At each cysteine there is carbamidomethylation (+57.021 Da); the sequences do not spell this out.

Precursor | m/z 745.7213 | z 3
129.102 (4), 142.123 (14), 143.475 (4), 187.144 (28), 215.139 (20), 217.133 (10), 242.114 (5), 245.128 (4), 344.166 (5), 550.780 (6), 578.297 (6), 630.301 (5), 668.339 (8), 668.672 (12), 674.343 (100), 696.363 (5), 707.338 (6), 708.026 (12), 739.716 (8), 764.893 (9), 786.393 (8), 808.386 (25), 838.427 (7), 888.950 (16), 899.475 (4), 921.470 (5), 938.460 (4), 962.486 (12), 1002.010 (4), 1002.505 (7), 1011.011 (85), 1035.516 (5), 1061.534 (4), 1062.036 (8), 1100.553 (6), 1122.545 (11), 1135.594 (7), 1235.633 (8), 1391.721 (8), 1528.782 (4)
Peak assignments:
y(4)+ 578.30
y(5)+ 707.34
y(6)+ 808.39
y(7)+ 921.47
y(8)+ 1035.52
y(9)+ 1122.55
y(10)+ 1235.63
y(12)+ 1391.72
y(12)++ 696.36
y(13)+ 1528.78
y(13)++ 764.89
y(14)++ 838.43
y(15)++ 888.95
y(16)++ 962.49
y(17)++ 1011.01
y(17)+++ 674.34
y(18)++ 1061.53
y(18)+++ 708.03
b(2)+ 215.14
y(1)-H2O+ 129.10
y(17)-H2O++ 1002.01
y(17)-NH3++ 1002.51
a(2)+ 187.14
prec-H2O+++ 739.72
int(PF-CO) 217.13
int(PF) 245.13
int(PFTFH) 630.30
y(18)++ isotope 1062.04
Peptide call: ITPFTFHGVISNITEMK(+43.01)EK, probability 60%
Measured neutral mass: 2234.142 Da

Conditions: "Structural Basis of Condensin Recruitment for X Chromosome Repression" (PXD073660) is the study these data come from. Taxon: Caenorhabditis elegans. Sample details: treatment: BS3 cross-linking; dose: 0.5 mM BS3; extract: in-gel trypsin digest of cross-linked bands. The digest was prepared with trypsin. Acquired on Orbitrap Ascend.